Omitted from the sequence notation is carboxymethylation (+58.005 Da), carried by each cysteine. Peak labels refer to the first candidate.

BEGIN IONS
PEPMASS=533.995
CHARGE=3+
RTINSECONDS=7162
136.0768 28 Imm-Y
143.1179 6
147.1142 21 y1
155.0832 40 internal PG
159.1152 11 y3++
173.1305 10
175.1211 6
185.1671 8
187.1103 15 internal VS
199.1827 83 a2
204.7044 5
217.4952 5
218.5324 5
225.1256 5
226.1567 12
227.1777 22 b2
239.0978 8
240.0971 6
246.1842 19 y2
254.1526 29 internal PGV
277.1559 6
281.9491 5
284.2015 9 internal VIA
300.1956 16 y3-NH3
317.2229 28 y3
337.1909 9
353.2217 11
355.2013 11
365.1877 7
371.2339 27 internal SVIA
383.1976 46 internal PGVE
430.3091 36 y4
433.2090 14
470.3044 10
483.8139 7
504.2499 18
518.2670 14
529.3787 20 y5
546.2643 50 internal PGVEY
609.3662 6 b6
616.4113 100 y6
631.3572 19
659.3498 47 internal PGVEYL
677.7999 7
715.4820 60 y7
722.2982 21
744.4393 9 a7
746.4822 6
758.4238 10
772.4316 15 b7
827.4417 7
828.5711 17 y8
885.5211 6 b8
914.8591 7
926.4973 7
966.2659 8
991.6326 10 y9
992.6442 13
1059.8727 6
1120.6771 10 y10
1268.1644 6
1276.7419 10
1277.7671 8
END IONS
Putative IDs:
  LLPGVEYLVSVIAVK - almost certain, 99%
Chemical formula: C77H130N16O20
Monoisotopic mass: 1598.9647 Da
Intensity explained: 71%
Cleavages seen: 11 of 14
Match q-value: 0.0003
Measured neutral mass: 1598.963 Da
Order not fixed by the main ion series: P3-V5

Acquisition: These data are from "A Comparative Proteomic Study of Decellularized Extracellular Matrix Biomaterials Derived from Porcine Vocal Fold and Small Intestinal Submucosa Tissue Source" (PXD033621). The material is from Sus scrofa. Proteins were subjected to digestion with trypsin. Analysis was carried out on Orbitrap Fusion.